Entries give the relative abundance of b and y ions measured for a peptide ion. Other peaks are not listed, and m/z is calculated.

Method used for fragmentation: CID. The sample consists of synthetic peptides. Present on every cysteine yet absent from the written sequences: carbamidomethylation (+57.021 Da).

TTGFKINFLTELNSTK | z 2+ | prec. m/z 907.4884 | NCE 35
335.193 [60] <y3>
407.193 [90] <b4>
449.235 [110] <y4>
526.785 [20] <y9²⁺>
535.287 [40] <b5>
562.320 [170] <y5>
583.806 [10] <y10²⁺>
626.832 [10] <b11²⁺>
648.372 [250] <b6>
683.374 [10] <b12²⁺>
691.362 [170] <y6>
704.396 [190] <y12²⁺>
740.396 [40] <b13²⁺>
762.414 [150] <b7>
777.930 [100] <y13²⁺>
783.912 [40] <b14²⁺>
792.410 [320] <y7>
806.441 [340] <y14²⁺>
834.436 [60] <b15²⁺>
856.965 [120] <y15²⁺>
1022.567 [180] <b9>
1052.562 [290] <y9>
1123.615 [110] <b10>
1166.605 [999] <y10>
1252.657 [150] <b11>
1279.689 [739] <y11>
1365.741 [120] <b12>
1407.784 [180] <y12>
1479.784 [50] <b13>
1566.816 [20] <b14>
1611.874 [40] <y14>
1667.864 [40] <b15>

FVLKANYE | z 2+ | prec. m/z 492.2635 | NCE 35
148.060 [30] <y1>
247.144 [360] <b2>
311.124 [90] <y2>
360.228 [60] <b3>
418.737 [50] <b7²⁺>
425.167 [10] <y3>
559.360 [20] <b5>
624.299 [110] <y5>
673.403 [80] <b6>
737.383 [999] <y6>
836.451 [180] <y7>

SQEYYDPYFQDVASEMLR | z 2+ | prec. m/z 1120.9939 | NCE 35
345.140 [50] <b3>
419.243 [100] <y3>
508.204 [200] <b4>
524.758 [33] <y9²⁺>
548.286 [100] <y4>
635.318 [350] <y5>
671.267 [216] <b5>
706.355 [433] <y6>
728.350 [67] <y12²⁺>
786.294 [566] <b6>
805.424 [150] <y7>
867.396 [50] <y14²⁺>
920.451 [250] <y8>
948.927 [67] <y15²⁺>
1013.449 [150] <y16²⁺>
1046.410 [266] <b8>
1048.509 [500] <y9>
1077.478 [67] <y17²⁺>
1193.479 [166] <b9>
1195.578 [383] <y10>
1321.537 [100] <b10>
1358.641 [50] <y11>
1436.564 [83] <b11>
1455.694 [999] <y12>
1535.633 [100] <b12>
1570.721 [316] <y13>
1606.670 [67] <b13>
1733.784 [100] <y14>